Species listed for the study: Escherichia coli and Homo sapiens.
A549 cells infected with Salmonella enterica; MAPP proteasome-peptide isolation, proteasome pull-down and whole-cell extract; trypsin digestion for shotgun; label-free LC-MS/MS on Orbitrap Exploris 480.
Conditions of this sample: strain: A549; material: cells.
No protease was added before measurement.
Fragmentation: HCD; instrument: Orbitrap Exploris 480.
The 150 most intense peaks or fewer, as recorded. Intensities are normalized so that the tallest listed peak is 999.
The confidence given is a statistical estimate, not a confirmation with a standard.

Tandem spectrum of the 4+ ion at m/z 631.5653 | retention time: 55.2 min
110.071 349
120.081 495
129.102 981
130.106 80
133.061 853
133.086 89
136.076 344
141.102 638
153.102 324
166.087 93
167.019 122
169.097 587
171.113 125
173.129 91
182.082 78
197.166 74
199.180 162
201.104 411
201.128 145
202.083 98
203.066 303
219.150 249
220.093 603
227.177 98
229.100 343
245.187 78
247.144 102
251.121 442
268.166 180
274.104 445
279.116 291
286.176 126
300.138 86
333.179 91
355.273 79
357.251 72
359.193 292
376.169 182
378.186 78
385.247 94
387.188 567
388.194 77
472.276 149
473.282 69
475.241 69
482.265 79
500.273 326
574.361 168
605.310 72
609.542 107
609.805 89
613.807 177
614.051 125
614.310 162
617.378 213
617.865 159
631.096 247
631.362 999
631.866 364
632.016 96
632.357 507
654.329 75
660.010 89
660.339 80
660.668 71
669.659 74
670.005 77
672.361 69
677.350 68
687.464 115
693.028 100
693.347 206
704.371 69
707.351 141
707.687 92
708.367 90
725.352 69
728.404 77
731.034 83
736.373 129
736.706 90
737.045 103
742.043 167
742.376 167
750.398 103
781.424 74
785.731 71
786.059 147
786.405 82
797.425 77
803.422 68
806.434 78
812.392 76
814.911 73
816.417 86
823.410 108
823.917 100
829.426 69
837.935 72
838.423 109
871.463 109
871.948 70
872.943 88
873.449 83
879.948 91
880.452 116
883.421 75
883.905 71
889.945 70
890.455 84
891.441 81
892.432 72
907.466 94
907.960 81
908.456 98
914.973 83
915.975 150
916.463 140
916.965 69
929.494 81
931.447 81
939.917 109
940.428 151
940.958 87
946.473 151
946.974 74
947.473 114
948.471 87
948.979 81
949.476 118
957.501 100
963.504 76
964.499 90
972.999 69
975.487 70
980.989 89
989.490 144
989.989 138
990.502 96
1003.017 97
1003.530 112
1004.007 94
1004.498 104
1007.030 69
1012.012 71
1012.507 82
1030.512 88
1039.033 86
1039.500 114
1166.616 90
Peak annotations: 110.071 imm(H) | 120.081 imm(F) | 133.061 y1 | 136.076 imm(Y) | 141.102 a2 | 169.097 b2 | 202.083 y2-H2O | 203.066 y2-NH3 | 220.093 y2 | 300.138 b3 | 333.179 y3 | 355.273 internal LKI | 376.169 internal PMF | 378.186 internal MFV | 475.241 internal PMFV | 574.361 y5 | 613.807 y21^4 | 660.010 y17^3 | 660.339 y17^3+i | 660.668 y17^3+2i | 693.028 y18^3 | 693.347 b18^3 | 731.034 b19^3 | 742.043 y19^3 | 742.376 y19^3+i | 785.731 y20^3 | 786.059 y20^3+i | 829.426 y14-NH3^2 | 837.935 y14^2 | 907.466 y16-NH3^2 | 907.960 y16-NH3^2+i | 908.456 y16-NH3^2+2i | 915.975 y16^2 | 980.989 y17-NH3^2 | 989.490 y17^2 | 989.989 y17^2+i | 1007.030 y18-CH4SO^2 | 1030.512 y18-NH3^2 | 1039.033 y18^2 | 1039.500 b18^2 | 1166.616 y10
Interpretation: APMFVM[+15.9949]GVNHEKYDNSLKIISN
Estimated probability: 0.98
Calculated monoisotopic mass: 2522.2298 Da
Precursor mass error: +0.9 ppm
Bonds covered: 13 of 21
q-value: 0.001
Protein: Glyceraldehyde-3-phosphate dehydrogenase (GAPDH, P04406)
Protein positions: 128-149
Order not shown by the fragments: G7-V8, N9-K12, Y13-L17